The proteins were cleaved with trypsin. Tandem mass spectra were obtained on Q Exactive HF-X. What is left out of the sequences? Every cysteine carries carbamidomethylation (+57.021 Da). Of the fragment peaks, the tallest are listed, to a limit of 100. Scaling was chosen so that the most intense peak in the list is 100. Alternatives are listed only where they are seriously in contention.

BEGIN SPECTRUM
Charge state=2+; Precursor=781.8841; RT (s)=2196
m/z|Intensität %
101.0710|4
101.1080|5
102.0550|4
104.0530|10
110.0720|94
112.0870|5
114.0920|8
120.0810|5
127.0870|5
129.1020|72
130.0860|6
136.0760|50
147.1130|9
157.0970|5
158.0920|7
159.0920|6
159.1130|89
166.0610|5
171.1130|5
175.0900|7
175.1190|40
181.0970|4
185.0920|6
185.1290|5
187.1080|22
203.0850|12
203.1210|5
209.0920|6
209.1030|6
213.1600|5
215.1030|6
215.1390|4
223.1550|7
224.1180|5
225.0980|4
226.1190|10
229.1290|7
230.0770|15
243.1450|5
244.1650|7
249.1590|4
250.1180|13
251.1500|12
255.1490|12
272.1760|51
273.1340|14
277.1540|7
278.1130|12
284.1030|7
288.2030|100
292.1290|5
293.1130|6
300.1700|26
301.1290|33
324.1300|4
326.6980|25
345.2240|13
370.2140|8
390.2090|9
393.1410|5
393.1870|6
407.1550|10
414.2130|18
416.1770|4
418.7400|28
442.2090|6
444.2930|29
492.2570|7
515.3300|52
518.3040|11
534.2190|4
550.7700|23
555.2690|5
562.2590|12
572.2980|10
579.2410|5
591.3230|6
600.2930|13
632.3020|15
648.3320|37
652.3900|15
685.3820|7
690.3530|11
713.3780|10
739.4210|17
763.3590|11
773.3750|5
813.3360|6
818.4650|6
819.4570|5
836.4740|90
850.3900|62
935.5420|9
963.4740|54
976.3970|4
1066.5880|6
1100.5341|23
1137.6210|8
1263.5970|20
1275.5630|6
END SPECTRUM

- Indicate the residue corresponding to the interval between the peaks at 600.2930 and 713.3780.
  A gap of 113.0850 fits leucine or isoleucine (L/I), residue mass 113.0841.

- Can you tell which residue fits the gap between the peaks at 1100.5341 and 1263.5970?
  That is a gap of 163.0629, so it matches tyrosine (Y) (residue mass 163.0633).

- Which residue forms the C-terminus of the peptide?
  R = arginine.

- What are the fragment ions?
  110.07 = imm. H, 112.09 = imm. R-17, 136.08 = imm. Y, 158.09 = y1-17, 159.09 = imm. W, 175.12 = y1, 223.16 = internal HL-28, 249.16 = internal IY-28, 251.15 = internal HL, 272.18 = a2, 273.13 = internal YH-28, 277.15 = internal IY, 288.20 = y2, 300.17 = b2, 301.13 = internal YH, 414.21 = internal IYH, 550.77 = y10^2, 572.30 = a4, 600.29 = b4, 632.30 = y11^2, 648.33 = y6, 685.38 = a5, 713.38 = b5, 763.36 = y7, 773.38 = precursor-17^2, 850.39 = y8, 963.47 = y9, 1100.53 = y10, 1263.60 = y11, 1275.56 = b11

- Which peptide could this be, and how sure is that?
  WIYHLSDGSTDLR (near certain, 99%)

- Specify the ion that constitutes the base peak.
  The ion observed at m/z 288.2030 is y2. It represents the last 2 residues (LR), charge 1+.

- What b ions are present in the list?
  b2, b4, b5 and b11.

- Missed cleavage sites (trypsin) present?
  No missed cleavages.